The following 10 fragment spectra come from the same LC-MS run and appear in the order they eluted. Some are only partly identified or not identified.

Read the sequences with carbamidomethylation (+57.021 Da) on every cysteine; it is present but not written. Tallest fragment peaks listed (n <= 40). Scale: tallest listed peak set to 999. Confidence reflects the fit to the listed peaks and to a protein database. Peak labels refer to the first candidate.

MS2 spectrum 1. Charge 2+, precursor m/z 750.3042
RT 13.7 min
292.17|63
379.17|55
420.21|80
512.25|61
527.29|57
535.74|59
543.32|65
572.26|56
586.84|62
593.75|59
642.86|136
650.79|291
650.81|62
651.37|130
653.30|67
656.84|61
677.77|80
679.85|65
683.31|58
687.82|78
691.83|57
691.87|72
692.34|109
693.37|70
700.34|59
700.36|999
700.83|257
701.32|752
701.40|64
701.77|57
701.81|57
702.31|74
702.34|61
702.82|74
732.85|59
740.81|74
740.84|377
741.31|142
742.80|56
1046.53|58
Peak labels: 527.29 = b5 | 650.79 = y11-H3PO4++ | 701.32 = prec-H3PO4++ | 741.31 = prec-H2O++
Proposed peptide: TPSQLS[Phospho]DNNCRQ
Match confidence: tentative
Observed mass: 1498.594 Da

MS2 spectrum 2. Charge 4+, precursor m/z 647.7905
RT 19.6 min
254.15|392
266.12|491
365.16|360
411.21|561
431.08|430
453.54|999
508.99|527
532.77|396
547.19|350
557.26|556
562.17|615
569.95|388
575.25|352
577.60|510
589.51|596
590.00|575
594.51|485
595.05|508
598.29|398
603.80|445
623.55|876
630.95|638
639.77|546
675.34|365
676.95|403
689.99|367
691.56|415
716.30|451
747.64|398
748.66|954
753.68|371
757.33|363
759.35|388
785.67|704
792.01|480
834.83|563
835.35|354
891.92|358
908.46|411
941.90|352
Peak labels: 411.21 = b7++ | 532.77 = b10++ | 716.30 = y19+++ | 748.66 = y20+++ | 757.33 = y14-H3PO4++ | 834.83 = y15++ | 891.92 = y17-H3PO4++
Proposed peptide: SKEPHELVGSS[Phospho]PHREAS[Phospho]PMPGAK
Match confidence: fair
Observed mass: 2587.133 Da

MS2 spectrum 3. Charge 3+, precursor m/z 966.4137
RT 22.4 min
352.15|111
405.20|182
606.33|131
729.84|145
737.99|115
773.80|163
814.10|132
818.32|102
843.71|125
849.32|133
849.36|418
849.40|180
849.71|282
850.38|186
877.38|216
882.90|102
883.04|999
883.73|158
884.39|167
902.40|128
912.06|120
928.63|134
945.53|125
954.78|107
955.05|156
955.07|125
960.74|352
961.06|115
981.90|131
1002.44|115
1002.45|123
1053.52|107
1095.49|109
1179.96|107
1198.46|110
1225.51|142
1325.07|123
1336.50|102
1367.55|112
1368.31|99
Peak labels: 352.15 = b3 | 405.20 = y3 | 729.84 = y13++ | 849.36 = y23+++ | 849.40 = y7 | 883.04 = y24+++ | 912.06 = y25+++ | 960.74 = prec-NH3+++ | 1002.45 = y19++ | 1367.55 = y25++
Proposed peptide: YSTPTY[Phospho]TGGQSESHVQSASEDTVTER
Match confidence: tentative
Competing matches: YSTPT[Phospho]YTGGQSESHVQSASEDTVTER [speculative]
The fragments leave the site open.
Observed mass: 2896.219 Da

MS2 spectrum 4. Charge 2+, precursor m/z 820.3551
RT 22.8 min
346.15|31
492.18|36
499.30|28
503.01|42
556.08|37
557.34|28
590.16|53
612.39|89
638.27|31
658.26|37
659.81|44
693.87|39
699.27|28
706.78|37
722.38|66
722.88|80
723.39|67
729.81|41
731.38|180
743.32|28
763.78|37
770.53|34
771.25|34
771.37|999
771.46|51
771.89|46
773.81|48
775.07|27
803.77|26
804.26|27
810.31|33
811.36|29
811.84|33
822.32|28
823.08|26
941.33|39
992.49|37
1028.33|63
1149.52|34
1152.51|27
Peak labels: 499.30 = y4 | 590.16 = b5-H3PO4 | 612.39 = y5 | 659.81 = y11-NH3++ | 771.37 = prec-H3PO4++ | 811.36 = prec-H2O++ | 811.84 = prec-NH3++ | 1028.33 = b8
Proposed peptide: S[Phospho]HSES[Phospho]PSRLPINR
Match confidence: tentative
Competing matches: SHS[Phospho]ES[Phospho]PSRLPINR [speculative]; S[Phospho]HS[Phospho]ESPSRLPINR [speculative]
The fragments leave the site open.
Observed mass: 1638.696 Da

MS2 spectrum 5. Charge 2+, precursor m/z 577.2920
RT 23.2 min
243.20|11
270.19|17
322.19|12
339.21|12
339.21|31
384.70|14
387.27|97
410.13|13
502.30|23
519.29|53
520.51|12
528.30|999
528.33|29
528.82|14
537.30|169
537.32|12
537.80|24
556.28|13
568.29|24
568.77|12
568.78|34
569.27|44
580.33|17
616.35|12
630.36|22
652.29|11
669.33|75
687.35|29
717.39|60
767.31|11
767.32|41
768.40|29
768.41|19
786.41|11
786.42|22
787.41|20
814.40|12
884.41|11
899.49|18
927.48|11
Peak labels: 270.19 = b2 | 339.21 = b3-H3PO4 | 384.70 = b7-H3PO4++ | 387.27 = y3 | 502.30 = y4 | 528.30 = prec-H3PO4++ | 568.29 = prec-H2O++ | 568.78 = prec-NH3++ | 569.27 = prec-NH3++ M+1 | 630.36 = y5 | 652.29 = b5 | 669.33 = b6-H3PO4 | 717.39 = y6 | 767.31 = b6 | 768.40 = b7-H3PO4 | 786.41 = y7-H3PO4 | 899.49 = y8-H3PO4
Proposed peptide: RLS[Phospho]SQDVLR
Match confidence: firm
Molecular formula: C44H81N16O18P; Explained intensity: 72%; Observed mass: 1152.569 Da

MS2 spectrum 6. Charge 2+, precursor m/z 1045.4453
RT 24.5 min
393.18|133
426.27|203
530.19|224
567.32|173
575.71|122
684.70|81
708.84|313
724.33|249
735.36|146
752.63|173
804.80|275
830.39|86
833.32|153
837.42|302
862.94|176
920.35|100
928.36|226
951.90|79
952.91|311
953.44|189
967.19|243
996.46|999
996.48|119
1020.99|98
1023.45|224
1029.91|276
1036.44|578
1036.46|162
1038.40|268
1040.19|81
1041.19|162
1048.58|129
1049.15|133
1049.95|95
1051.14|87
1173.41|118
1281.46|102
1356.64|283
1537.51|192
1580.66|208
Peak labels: 426.27 = y4-H3PO4 | 735.36 = b8-H3PO4 | 833.32 = b8 | 920.35 = b9 | 996.46 = prec-H3PO4++ | 1036.44 = prec-H2O++ | 1356.64 = y13 | 1580.66 = y15
Proposed peptide: STPSHGS[Phospho]VSSLNSTGSLS[Phospho]PK
Match confidence: speculative
Competing matches: STPS[Phospho]HGSVSSLNSTGSLS[Phospho]PK [speculative]; S[Phospho]TPSHGSVSSLNSTGSLS[Phospho]PK [speculative]; STPSHGS[Phospho]VSSLNSTGS[Phospho]LSPK [speculative]
The fragments leave the site open.
Observed mass: 2088.876 Da

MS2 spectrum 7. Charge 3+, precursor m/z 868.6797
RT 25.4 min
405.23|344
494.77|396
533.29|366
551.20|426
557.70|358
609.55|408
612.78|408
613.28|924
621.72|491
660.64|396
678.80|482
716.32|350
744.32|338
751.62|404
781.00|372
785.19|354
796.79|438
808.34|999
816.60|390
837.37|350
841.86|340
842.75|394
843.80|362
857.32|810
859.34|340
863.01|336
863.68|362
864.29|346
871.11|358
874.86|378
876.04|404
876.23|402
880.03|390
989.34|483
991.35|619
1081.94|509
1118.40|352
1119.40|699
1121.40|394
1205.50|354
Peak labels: 551.20 = y9-NH3++ | 612.78 = b11++ | 808.34 = b14++ | 863.01 = prec-NH3+++ | 989.34 = y8 | 991.35 = y17-NH3++ | 1118.40 = y9
Proposed peptide: QQHVISTEEGDMMETNS[Phospho]TDDEK
Match confidence: speculative
Competing matches: QQHVISTEEGDMMET[Phospho]NSTDDEK [speculative]; QQHVISTEEGDMMETNST[Phospho]DDEK [speculative]
The fragments leave the site open.
Observed mass: 2603.017 Da

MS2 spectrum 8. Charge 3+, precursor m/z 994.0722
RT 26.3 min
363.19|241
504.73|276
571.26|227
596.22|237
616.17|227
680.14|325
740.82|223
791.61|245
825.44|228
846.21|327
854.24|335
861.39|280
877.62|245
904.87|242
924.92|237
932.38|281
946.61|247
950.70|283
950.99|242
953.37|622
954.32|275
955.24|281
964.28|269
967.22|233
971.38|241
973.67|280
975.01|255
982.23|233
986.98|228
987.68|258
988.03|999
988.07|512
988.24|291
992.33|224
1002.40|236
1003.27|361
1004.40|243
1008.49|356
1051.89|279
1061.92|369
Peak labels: 363.19 = y3 | 861.39 = y8 | 988.07 = prec-H2O+++ | 1051.89 = b20-NH3++ | 1061.92 = y19++
Proposed peptide: ALEEGDGSVSGSS[Phospho]PRSDIS[Phospho]QPASQDGMR
Match confidence: speculative
Competing matches: ALEEGDGSVSGSSPRS[Phospho]DIS[Phospho]QPASQDGMR [speculative]; ALEEGDGSVSGS[Phospho]SPRSDIS[Phospho]QPASQDGMR [speculative]; ALEEGDGSVS[Phospho]GSSPRSDIS[Phospho]QPASQDGMR [speculative]
The fragments leave the site open.
Observed mass: 2979.195 Da

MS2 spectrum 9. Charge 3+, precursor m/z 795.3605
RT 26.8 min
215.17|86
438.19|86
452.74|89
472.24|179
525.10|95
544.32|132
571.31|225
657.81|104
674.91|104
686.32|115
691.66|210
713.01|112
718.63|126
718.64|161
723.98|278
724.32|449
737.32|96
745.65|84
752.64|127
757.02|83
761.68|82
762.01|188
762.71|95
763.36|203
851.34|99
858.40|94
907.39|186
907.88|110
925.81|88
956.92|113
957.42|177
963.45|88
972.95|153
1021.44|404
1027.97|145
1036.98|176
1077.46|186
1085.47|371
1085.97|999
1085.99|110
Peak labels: 472.24 = b4 | 571.31 = b5 | 737.32 = y12-H3PO4++ | 761.68 = y18+++ | 762.71 = prec-H3PO4+++ | 858.40 = y14-H3PO4++ | 907.39 = y14++ | 956.92 = y15++ | 957.42 = y15++ M+1 | 1021.44 = y16++ | 1085.47 = y17++
Proposed peptide: TIQEVLEEQS[Phospho]EDEDREAKR
Match confidence: good
Molecular formula: C93H155N28O43P; Explained intensity: 29%; Observed mass: 2383.060 Da

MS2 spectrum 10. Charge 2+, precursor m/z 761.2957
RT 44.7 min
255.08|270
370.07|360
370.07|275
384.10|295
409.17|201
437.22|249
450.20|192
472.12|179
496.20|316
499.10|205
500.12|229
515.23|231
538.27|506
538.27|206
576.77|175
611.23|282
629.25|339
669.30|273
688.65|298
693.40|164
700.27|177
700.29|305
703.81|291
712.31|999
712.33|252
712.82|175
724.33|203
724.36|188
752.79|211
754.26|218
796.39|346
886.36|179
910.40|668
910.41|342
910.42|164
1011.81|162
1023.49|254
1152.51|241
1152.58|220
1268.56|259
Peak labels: 370.07 = b3 | 499.10 = b4 | 538.27 = y4 | 576.77 = y9++ | 629.25 = b6-H3PO4 | 700.27 = b7-H3PO4 | 712.31 = prec-H3PO4++ | 724.33 = y5 | 752.79 = prec-NH3++ | 886.36 = b8-H3PO4 | 910.41 = y7 | 1023.49 = y8 | 1152.51 = y9
Proposed peptide: S[Phospho]SDELDAWTDFR
Match confidence: fair
Competing matches: SS[Phospho]DELDAWTDFR [speculative]
The fragments leave the site open.
Observed mass: 1520.577 Da

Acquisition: Source organism: Homo sapiens. Digest: trypsin.